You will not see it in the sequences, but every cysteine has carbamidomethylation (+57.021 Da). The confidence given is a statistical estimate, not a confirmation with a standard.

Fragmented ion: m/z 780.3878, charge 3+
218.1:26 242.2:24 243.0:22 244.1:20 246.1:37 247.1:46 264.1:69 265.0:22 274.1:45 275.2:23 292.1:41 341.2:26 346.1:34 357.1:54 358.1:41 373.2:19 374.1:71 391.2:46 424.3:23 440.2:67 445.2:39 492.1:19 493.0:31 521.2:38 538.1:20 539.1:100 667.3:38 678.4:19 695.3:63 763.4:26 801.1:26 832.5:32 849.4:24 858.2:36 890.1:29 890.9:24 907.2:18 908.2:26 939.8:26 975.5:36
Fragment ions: 218.1: y2, 264.1: a2, 274.1: b2-H2O, 292.1: b2, 346.1: y3, 373.2: b3-H2O, 391.2: b3, 492.1: y4-NH3, 832.5: y15++, 890.1: y16++, 907.2: b17-H2O++, 939.8: y17++
Top hit: QYVAVDGGM[Oxidation]NDNIRPALYQAK [90%]
Modified residues: oxidation on M9
Precursor mass error: +1.7 ppm
Intensity explained: 28%
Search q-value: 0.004
Source protein: Diaminopimelate decarboxylase (lysA, P23630)
Organism: Bacillus subtilis

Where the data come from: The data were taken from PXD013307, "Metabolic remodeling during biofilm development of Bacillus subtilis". The sample analysed here came from Bacillus subtilis subsp. subtilis NCIB 3610 = ATCC 6051 = DSM 10. Experimental condition: strain: NCIB 3610; material: pellicle biofilm cells; time: 28 h. The peptides come from proteins digested with trypsin. Tandem mass spectra were obtained by HCD. Fragments were measured at unit resolution, so match them within 0.5 m/z.